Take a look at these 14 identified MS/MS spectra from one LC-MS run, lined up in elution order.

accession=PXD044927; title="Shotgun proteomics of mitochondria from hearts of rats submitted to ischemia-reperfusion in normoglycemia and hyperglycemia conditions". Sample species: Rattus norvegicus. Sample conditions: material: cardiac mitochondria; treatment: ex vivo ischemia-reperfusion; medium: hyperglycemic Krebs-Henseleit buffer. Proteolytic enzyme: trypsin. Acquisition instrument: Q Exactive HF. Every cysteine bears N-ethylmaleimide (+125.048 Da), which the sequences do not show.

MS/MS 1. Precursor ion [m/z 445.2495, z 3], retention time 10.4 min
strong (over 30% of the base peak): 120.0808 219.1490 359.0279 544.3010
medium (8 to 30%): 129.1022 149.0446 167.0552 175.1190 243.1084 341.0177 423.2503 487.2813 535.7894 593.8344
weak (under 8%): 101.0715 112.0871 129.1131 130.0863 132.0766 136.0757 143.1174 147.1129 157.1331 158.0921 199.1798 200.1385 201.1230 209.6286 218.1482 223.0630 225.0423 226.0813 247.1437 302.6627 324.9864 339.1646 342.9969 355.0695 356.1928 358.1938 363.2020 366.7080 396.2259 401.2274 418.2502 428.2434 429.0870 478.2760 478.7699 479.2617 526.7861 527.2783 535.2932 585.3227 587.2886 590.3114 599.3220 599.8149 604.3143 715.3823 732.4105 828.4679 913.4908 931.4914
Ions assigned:
ion	m/z
y1	175.1190
y3	418.2502
y3 2+	209.6286
y5	604.3143
y5 2+	302.6627
y6	732.4105
y6 2+	366.7080
y7 2+	423.2503
y8 2+	487.2813
y9 2+	544.3010
y9 3+	363.2020
y10 2+	593.8344
y10 3+	396.2259
b2	247.1437
y1-NH3	158.0921
y3-NH3	401.2274
y5-NH3	587.2886
y6-NH3	715.3823
y6-NH3 2+	358.1938
y7-NH3	828.4679
y8-H2O 2+	478.2760
y8-NH3 2+	478.7699
y9-H2O 2+	535.2932
y9-NH3 2+	535.7894
y10-NH3 2+	585.3227
a2	219.1490
internal NQ	243.1084
internal NQL	356.1928
Q immonium	101.0715
R-NH3 immonium	112.0871
F immonium	120.0808
R immonium	129.1131
Suggested sequence: FVNQLKGESRR
Confidence: 0.99
Bond coverage: 8 of 10

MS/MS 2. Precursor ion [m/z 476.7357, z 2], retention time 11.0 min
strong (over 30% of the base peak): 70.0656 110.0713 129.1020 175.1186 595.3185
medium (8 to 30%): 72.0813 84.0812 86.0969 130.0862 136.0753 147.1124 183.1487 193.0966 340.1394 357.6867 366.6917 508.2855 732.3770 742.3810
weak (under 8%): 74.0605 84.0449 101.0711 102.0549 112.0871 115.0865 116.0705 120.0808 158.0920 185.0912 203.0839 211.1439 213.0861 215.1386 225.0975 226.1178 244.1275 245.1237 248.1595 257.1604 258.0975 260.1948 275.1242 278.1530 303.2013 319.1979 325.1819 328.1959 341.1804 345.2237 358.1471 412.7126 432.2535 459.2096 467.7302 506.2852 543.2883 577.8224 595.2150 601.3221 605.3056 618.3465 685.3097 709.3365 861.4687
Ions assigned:
ion	m/z
y1	175.1186
y3	345.2237
y4	508.2855
y5	595.3185
y6	732.3770
y6 2+	366.6917
b3	358.1471
y1-NH3	158.0920
y2-NH3	257.1604
y3-NH3	328.1959
y6-H2O 2+	357.6867
b2-H2O	203.0839
a2	193.0966
precursor-H2O 2+	467.7302
internal HS	225.0975
V immonium	72.0813
H immonium	110.0713
R-NH3 immonium	112.0871
Y immonium	136.0753
Suggested sequence: GYHSYAVR
Confidence: 0.99
Bond coverage: 5 of 7

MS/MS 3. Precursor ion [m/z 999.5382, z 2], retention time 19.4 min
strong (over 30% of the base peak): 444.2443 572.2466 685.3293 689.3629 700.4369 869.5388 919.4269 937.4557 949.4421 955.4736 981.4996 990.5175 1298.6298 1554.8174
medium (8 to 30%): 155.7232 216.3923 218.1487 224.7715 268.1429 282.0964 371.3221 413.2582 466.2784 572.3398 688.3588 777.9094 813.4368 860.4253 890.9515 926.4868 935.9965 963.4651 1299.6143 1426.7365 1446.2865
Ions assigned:
ion	m/z
y2	218.1487
y4	444.2443
y5	572.3398
y6	700.4369
b5	572.2466
b6	685.3293
b7	813.4368
b12	1298.6298
b13	1426.7365
b14	1554.8174
b14 2+	777.9094
b16 2+	890.9515
b17 2+	926.4868
precursor-H2O 2+	990.5175
Suggested sequence: [Gln->pyro-Glu]-QPPEHLKLEAGDKKPEAK
Confidence: 0.90
Bond coverage: 8 of 17

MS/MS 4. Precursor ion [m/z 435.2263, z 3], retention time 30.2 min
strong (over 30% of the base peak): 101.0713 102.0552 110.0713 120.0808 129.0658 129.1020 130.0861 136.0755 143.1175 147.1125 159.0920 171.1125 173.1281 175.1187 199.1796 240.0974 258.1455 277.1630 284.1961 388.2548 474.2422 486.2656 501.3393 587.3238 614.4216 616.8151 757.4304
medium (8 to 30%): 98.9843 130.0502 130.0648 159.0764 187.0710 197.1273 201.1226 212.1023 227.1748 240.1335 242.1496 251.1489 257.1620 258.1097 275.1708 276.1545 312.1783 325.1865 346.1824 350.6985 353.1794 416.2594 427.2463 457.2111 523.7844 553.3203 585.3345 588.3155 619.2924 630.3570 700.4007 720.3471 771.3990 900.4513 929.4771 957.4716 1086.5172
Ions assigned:
ion	m/z
y1	147.1125
y2	276.1545
y8 2+	523.7844
y10 2+	616.8151
b2	129.0658
b3	258.1097
y1-H2O	129.1020
y1-NH3	130.0861
y2-H2O	258.1455
y7-H2O	929.4771
b3-H2O	240.0974
a2	101.0713
internal SREL	486.2656
E immonium	102.0552
W immonium	159.0920
Suggested sequence: AGEVSRELWEK
Confidence: 0.99
Bond coverage: 5 of 10
Apparently also in the isolation window: IGLIQGNR, charge 2, m/z 435.76; its peaks: b2 171.1125, y1 175.1187, b3 284.1961, y3 346.1824, y4 474.2422, y5 587.3238, y7 757.4304

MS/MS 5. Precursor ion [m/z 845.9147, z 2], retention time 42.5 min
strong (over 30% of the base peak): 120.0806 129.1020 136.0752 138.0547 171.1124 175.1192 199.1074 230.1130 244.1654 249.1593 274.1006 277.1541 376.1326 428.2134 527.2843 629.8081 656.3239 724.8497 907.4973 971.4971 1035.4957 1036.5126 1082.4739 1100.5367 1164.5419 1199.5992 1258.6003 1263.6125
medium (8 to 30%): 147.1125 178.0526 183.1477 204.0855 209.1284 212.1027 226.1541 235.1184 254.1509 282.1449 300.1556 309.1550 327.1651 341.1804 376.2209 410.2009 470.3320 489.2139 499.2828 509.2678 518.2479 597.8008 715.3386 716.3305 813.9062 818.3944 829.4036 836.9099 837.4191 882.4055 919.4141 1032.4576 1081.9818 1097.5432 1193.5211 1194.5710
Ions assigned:
ion	m/z
y1	175.1192
y8	1035.4957
y8 2+	518.2479
y9	1164.5419
y10	1263.6125
b2	199.1074
b3	300.1556
b4	428.2134
b5	527.2843
b6	656.3239
y8-CH4SO	971.4971
y9-CH4SO	1100.5367
b3-H2O	282.1449
b4-H2O	410.2009
b5-H2O	509.2678
a2	171.1124
precursor-CH4SO 2+	813.9062
precursor-H2O 2+	836.9099
internal PTQ-H2O	309.1550
internal PTQ	327.1651
precursor-H2O 2+ M+1	837.4191
Suggested sequence: TPTQVEPLNM[Oxidation]EIM[Oxidation]R
Confidence: 0.90
Bond coverage: 6 of 13

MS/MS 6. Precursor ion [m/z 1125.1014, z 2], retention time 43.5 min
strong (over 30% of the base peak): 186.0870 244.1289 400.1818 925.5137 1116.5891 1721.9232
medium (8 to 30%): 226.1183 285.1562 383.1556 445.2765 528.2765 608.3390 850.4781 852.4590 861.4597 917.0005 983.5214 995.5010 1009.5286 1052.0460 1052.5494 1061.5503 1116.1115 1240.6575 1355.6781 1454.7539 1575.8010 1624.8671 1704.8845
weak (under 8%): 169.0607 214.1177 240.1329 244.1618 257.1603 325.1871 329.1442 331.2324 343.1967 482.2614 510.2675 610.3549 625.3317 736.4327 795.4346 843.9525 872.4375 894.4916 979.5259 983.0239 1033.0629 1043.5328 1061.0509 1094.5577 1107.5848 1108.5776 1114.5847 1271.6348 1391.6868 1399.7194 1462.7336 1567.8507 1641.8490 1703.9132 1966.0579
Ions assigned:
ion	m/z
y3	331.2324
y4	445.2765
y5	608.3390
y6	736.4327
y7	850.4781
y10	1240.6575
y11	1355.6781
y12	1454.7539
y13	1567.8507
y14	1624.8671
y15	1721.9232
y15 2+	861.4597
y16 2+	925.5137
y17 2+	983.0239
b2	186.0870
b3	285.1562
b4	400.1818
b5	528.2765
b6	625.3317
b8	795.4346
b9	894.4916
b10	1009.5286
b12	1271.6348
b13	1399.7194
b15	1641.8490
b18 2+	995.5010
b19 2+	1052.0460
y15-H2O	1703.9132
y15-NH3	1704.8845
y15-H2O 2+	852.4590
y16-NH3 2+	917.0005
b2-NH3	169.0607
b4-NH3	383.1556
b5-H2O	510.2675
b19-NH3 2+	1043.5328
a3	257.1603
precursor-NH3 2+	1116.5891
internal NV	214.1177
internal DK	244.1289
internal NVD	329.1442
internal VDK	343.1967
internal PGLVD	482.2614
y17 2+ M+1	983.5214
b19 2+ M+1	1052.5494
Suggested sequence: ANVDKPGLVDDFKNKYNALK
Confidence: 0.99
Bond coverage: 17 of 19

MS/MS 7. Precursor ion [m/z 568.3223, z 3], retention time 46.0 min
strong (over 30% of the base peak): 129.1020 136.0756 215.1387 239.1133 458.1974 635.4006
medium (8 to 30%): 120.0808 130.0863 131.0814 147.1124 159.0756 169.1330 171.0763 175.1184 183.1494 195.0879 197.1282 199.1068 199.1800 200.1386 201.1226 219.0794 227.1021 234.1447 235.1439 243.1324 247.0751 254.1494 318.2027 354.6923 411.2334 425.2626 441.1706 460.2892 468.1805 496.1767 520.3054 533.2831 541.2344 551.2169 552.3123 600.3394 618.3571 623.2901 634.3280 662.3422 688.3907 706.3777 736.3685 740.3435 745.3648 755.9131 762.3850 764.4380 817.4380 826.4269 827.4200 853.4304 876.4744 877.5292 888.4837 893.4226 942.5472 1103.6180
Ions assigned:
ion	m/z
y1	175.1184
y3	425.2626
y5	635.4006
y5 2+	318.2027
y6	764.4380
y7	877.5292
y9	1103.6180
y9 2+	552.3123
b2	200.1386
b6	600.3394
b8	826.4269
b14-H2O 2+	755.9131
Suggested sequence: AKEISAPELEPLHLR
Confidence: 0.99
Bond coverage: 7 of 14
Apparently also in the isolation window: DNGKHALIIYDDLSK, charge 3, m/z 567.97; its peaks: y1 147.1124, y2 234.1447, b6 623.2901, b7 736.3685, y6 740.3435, y7 853.4304

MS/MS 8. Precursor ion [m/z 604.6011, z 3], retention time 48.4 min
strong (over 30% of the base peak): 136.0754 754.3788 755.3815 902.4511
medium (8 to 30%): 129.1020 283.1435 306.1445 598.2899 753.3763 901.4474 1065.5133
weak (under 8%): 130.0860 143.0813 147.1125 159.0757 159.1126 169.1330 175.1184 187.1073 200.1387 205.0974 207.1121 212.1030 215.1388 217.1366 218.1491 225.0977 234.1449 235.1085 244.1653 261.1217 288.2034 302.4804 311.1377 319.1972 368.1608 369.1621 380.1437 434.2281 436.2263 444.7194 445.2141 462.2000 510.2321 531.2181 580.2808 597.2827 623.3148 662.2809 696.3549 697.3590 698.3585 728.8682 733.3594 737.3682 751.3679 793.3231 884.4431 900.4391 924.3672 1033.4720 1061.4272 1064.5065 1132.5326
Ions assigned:
ion	m/z
y1	147.1125
y2	234.1449
y3	462.2000
y5	662.2809
y6	793.3231
y7	924.3672
y8	1061.4272
y8 2+	531.2181
b2	225.0977
b5	510.2321
b6	623.3148
b7	751.3679
b8 2+	444.7194
y1-H2O	129.1020
y1-NH3	130.0860
b7-H2O	733.3594
Suggested sequence: HSVGELQHMMAECSK
Confidence: 0.90
Bond coverage: 10 of 14
Apparently also in the isolation window: AAYFGVYDTAK, charge 2, m/z 603.29; its peaks: b2 143.0813, y2 218.1491, b3 306.1445, y3 319.1972, y4 434.2281, y6 696.3549, y7 753.3763

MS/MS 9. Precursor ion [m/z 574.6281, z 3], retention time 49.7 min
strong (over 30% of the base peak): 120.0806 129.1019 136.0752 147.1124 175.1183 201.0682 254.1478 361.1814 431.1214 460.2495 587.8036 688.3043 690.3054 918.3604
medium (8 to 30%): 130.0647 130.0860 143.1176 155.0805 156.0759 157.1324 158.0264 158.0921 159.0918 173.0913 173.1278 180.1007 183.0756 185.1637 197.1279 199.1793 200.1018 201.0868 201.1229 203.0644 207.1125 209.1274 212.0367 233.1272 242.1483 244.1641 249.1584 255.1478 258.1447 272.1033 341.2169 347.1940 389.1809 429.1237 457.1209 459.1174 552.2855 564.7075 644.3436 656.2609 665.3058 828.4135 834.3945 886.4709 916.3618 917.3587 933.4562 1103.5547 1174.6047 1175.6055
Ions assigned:
ion	m/z
y1	147.1124
y3	347.1940
y7	834.3945
y8	933.4562
y10	1103.5547
y10 2+	552.2855
y11	1174.6047
y11 2+	587.8036
y12 2+	644.3436
b2	201.0868
y1-H2O	129.1019
y1-NH3	130.0860
y2-H2O	258.1447
b2-H2O	183.0756
a2	173.0913
internal LAG	242.1483
internal AGLV	341.2169
Y immonium	136.0752
y11 M+1	1175.6055
Suggested sequence: EAAYLAGLVSREDAEK
Confidence: 0.99
Bond coverage: 8 of 15

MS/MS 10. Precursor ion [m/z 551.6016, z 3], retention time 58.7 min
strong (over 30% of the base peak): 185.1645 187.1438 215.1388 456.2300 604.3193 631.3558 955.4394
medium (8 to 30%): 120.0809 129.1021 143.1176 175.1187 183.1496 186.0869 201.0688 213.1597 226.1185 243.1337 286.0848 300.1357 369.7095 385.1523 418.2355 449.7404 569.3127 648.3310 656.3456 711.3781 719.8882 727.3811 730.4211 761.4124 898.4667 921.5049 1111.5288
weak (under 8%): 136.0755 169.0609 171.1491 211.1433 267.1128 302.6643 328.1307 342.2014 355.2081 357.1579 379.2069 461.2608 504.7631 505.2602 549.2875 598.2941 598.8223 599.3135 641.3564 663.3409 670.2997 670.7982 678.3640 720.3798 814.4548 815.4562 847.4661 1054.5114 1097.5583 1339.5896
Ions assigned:
ion	m/z
y1	175.1187
y4	456.2300
y5	569.3127
y6	656.3456
y7	727.3811
y8	955.4394
y9	1054.5114
y10	1111.5288
y11	1339.5896
y11 2+	670.2997
b2	215.1388
a2	187.1438
internal VCG	385.1523
y11 2+ M+1	670.7982
Suggested sequence: TLVCGVCASLGSHR
Confidence: 0.99
Bond coverage: 10 of 13
Apparently also in the isolation window: GQDIKVPPPLPQFGR, charge 3, m/z 550.31; its peaks: b2 186.0869, y3 379.2069, y5 604.3193, b6 641.3564, y7 814.4548

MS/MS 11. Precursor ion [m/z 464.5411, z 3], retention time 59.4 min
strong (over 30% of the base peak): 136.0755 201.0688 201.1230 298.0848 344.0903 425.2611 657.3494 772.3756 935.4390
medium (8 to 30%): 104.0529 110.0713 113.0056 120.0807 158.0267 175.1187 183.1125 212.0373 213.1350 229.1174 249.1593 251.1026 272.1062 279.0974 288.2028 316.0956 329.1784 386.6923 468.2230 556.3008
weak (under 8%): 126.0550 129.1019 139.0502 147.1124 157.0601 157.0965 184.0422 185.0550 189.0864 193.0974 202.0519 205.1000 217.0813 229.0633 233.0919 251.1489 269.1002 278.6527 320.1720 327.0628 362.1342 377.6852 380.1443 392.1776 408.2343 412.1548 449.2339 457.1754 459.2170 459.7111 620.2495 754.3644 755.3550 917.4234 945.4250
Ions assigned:
ion	m/z
y1	175.1187
y2	288.2028
y3	425.2611
y3 2+	213.1350
y4	556.3008
y4 2+	278.6527
y5	657.3494
y5 2+	329.1784
y6	772.3756
y6 2+	386.6923
y7	935.4390
y7 2+	468.2230
b2	344.0903
b3	457.1754
y3-NH3	408.2343
y5-H2O 2+	320.1720
y6-H2O	754.3644
y6-NH3	755.3550
y6-H2O 2+	377.6852
y7-H2O	917.4234
y7-H2O 2+	459.2170
y7-NH3 2+	459.7111
a1	201.0688
a2	316.0956
internal DT-CO	189.0864
internal DI-CO	201.1230
internal DT	217.0813
internal DI	229.1174
internal YD-CO	251.1026
internal HL	251.1489
internal YD	279.0974
internal YDT-H2O	362.1342
internal YDT	380.1443
M immonium	104.0529
H immonium	110.0713
Y immonium	136.0755
Suggested sequence: CDIYDTMHLR
Confidence: 0.99
Bond coverage: 8 of 9

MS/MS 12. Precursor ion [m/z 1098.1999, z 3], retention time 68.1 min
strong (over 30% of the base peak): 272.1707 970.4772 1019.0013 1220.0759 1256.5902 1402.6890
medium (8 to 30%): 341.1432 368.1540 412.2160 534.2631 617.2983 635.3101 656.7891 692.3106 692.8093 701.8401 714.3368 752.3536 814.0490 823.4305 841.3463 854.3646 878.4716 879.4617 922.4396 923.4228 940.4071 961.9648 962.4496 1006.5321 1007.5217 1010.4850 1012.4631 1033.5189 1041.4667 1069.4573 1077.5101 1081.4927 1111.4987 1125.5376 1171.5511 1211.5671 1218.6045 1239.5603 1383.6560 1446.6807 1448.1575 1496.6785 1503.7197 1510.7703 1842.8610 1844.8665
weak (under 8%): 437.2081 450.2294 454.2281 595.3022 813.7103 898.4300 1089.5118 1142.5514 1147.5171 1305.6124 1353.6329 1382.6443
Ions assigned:
ion	m/z
y4	450.2294
y8	878.4716
y9	1006.5321
y11	1218.6045
y12	1305.6124
y13	1402.6890
y13 2+	701.8401
y14	1503.7197
y17	1842.8610
y18 2+	970.4772
y19 2+	1019.0013
b6	714.3368
b8	898.4300
b9	1012.4631
b10	1125.5376
b11	1256.5902
b12	1353.6329
y18-NH3 2+	961.9648
y19-NH3 2+	1010.4850
b11-NH3	1239.5603
b20-H2O 2+	1077.5101
internal PDQ	341.1432
internal PSNL	412.2160
internal PPPNQ	534.2631
internal PPPNQT	635.3101
Suggested sequence: NKENLDPSNLMPPPNQTPSPDQPFALSTSR
Confidence: 0.90
Bond coverage: 14 of 29

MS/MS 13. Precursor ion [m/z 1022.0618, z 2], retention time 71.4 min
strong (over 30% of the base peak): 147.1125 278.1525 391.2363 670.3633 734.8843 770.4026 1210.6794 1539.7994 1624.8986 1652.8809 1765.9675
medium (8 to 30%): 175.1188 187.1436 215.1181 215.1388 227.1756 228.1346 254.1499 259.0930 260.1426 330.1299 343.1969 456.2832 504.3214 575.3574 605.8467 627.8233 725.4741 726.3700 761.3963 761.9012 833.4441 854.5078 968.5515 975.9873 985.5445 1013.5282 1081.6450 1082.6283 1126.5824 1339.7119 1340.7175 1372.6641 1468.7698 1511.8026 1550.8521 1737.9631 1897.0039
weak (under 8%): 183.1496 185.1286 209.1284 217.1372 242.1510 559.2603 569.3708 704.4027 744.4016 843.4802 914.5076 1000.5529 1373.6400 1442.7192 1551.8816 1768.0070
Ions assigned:
ion	m/z
y1	147.1125
y2	278.1525
y3	391.2363
y4	504.3214
y5	575.3574
y6	704.4027
y7	833.4441
b2	215.1388
b3	343.1969
b4	456.2832
b5	569.3708
b7	854.5078
b8	968.5515
b9	1081.6450
b10	1210.6794
b10 2+	605.8467
b11	1339.7119
b11 2+	670.3633
b12	1468.7698
b12 2+	734.8843
b13	1539.7994
b13 2+	770.4026
b14	1652.8809
b15	1765.9675
b16	1897.0039
y2-H2O	260.1426
b12-NH3 2+	726.3700
b13-H2O 2+	761.3963
a2	187.1436
a13	1511.8026
a14	1624.8986
a15	1737.9631
internal AI	185.1286
internal IL	227.1756
internal NL	228.1346
internal LQ	242.1510
internal EE	259.0930
internal EEA	330.1299
b13-H2O 2+ M+1	761.9012
b11 M+1	1340.7175
Suggested sequence: TLQILRENLEEEAIIMK
Confidence: 0.99
Bond coverage: 14 of 16

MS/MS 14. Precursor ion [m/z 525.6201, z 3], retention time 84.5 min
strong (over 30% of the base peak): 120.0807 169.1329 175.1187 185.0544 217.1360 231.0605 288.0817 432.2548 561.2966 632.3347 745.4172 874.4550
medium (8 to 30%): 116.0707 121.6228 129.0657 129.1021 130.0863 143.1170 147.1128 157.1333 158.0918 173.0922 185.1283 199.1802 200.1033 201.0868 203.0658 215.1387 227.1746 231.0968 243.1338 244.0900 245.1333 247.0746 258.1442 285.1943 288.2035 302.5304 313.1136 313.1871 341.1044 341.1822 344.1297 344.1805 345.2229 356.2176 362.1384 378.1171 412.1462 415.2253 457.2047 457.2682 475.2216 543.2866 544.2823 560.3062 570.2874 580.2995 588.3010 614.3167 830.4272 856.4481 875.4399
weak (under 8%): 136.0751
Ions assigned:
ion	m/z
y1	175.1187
y2	288.2035
y3	345.2229
y4	432.2548
y5	561.2966
y6	632.3347
y7	745.4172
y8	874.4550
b2	245.1333
b4	475.2216
b5	588.3010
b7	830.4272
y1-NH3	158.0918
y4-NH3	415.2253
y5-H2O	543.2866
y6-H2O	614.3167
y8-H2O	856.4481
b4-H2O	457.2047
b5-H2O	570.2874
a2	217.1360
a5	560.3062
internal LA-CO	157.1333
internal AE-CO	173.0922
internal LA	185.1283
internal II-CO	199.1802
internal AE	201.0868
internal EI-CO	215.1387
internal II	227.1746
internal TE	231.0968
internal EI	243.1338
internal SGI	258.1442
internal TEI	344.1805
internal EII	356.2176
internal MTE	362.1384
Suggested sequence: LMTEIIELAESGIR
Confidence: 0.99
Bond coverage: 11 of 13